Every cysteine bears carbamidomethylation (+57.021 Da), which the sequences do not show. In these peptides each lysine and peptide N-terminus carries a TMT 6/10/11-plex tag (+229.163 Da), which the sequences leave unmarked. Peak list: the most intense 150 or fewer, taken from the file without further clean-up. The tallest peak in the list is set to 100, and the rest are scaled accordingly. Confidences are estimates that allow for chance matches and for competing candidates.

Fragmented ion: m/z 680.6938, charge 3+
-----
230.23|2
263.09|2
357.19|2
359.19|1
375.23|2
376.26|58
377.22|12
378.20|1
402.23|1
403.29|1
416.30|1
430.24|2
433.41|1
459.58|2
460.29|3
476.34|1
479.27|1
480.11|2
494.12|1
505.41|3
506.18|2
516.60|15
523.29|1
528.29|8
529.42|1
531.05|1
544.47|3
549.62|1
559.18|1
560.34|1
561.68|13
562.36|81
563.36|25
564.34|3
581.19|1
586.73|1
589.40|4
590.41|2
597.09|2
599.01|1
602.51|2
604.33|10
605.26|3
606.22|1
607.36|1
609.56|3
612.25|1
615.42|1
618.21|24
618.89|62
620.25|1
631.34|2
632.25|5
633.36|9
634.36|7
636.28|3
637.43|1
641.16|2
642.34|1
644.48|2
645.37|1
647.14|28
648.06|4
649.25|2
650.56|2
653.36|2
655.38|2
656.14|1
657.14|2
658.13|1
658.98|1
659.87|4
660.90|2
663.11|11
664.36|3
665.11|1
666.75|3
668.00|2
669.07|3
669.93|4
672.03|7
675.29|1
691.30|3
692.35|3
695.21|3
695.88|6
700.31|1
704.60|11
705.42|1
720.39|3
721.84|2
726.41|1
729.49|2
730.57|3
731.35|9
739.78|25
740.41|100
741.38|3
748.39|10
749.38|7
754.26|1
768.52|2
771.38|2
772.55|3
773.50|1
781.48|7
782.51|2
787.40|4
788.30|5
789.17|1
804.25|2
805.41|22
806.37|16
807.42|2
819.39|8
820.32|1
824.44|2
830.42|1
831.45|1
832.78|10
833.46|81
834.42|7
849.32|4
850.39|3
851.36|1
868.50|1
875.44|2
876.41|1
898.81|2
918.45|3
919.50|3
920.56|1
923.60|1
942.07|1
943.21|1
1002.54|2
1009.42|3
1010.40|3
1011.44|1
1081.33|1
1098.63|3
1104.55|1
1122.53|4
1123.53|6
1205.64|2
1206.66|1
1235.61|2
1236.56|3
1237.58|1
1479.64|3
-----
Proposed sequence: CTLSSACLIGDAWK
ID confidence: 0.99
Calculated mass: 2039.0586 Da
Precursor error: +0.5 ppm
Matched intensity: 42%
From protein: tRNA (34-2'-O)-methyltransferase regulator WDR6 (WDR6, Q9NNW5)
Organism: Homo sapiens
Neutral mass: 2039.060 Da
Residues the ladder does not order: C1-L3, S5-A6
Peak labels:
* 562.36 = y2
* 376.26 = y1
* 647.14 = b10(2+)
* 739.78 = b12(2+)
* 563.36 = y2 iso1
* 618.21 = b9(2+)
* 805.41 = y5
* 516.60 = y7(2+)
* 561.68 = b8(2+)
* 377.22 = y1 iso1
* 704.60 = b11(2+)
* 832.78 = b13(2+)
* 748.39 = y4
* 604.33 = b3
* 633.36 = y3
* 731.35 = y4-17 or b12-18(2+)
* 1122.53 = b8
* 849.32 = b6
* 787.40 = y5-18
* 691.30 = b4
* 605.26 = b3 iso1
* 918.45 = y6
* 1009.42 = b7
* 505.41 = b7(2+)
* 1235.61 = b9

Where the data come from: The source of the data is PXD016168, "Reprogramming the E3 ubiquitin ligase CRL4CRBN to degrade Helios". Sample origin: Homo sapiens. Recorded for this sample: run type: fraction series; strain: Jurkat; material: cells; health: T-cell acute lymphoblastic leukemia cell line; time: 4 hours; tmt channels: vehicle (DMSO) x3, ALV1 1 µM, ALV2 1 µM; fraction: 4. Proteins were cut into peptides with trypsin. Spectra from Orbitrap Fusion Lumos, fragmentation method CID. The fragment scans are low resolution (about ±0.5 m/z).